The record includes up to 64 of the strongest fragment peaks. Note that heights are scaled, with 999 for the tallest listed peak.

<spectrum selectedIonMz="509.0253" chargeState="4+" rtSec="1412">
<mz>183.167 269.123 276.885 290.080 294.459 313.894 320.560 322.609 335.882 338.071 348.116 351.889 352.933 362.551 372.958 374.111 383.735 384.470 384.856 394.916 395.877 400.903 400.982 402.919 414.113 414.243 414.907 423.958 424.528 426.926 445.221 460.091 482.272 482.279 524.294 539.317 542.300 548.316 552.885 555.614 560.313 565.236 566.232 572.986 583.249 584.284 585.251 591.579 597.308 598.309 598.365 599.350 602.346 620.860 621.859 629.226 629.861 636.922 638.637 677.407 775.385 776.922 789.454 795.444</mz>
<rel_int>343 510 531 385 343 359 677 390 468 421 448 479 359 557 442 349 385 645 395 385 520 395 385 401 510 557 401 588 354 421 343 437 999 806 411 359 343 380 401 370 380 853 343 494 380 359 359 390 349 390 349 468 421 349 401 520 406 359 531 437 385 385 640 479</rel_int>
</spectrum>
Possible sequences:
  EHTQSPIFLGKVVDPTHK | good, 90%
Mods: none | Theoretical neutral mass: 2032.0742 Da | Precursor error: -1.0 ppm | Share of listed intensity explained: 18% | Taxon: Mus musculus | Precursor neutral mass: 2032.072 Da
Labelled peaks:
mz,ion
482.272,y4
597.308,y5 +D
795.444,y7 +VV
620.860,y11++
414.243,y11+++
677.407,y12++ +I
583.249,b5
565.236,b5-H2O
566.232,b5-NH3
775.385,b7-H2O

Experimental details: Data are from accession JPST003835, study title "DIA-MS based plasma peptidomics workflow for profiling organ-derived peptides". Species of origin: Mus musculus. Endogenous peptide extraction from mouse plasma (6 µL equivalent) and organs (400 µg equivalent); timsTOF HT LC-MS with DDA and DIA acquisition; some liver DDA runs compare precursor charge ranges 1-5 and 2-5. Recorded for this sample: material: plasma; extract: endogenous peptide extract. The peptides went into the measurement without being digested by a protease. MS instrument: timsTOF HT.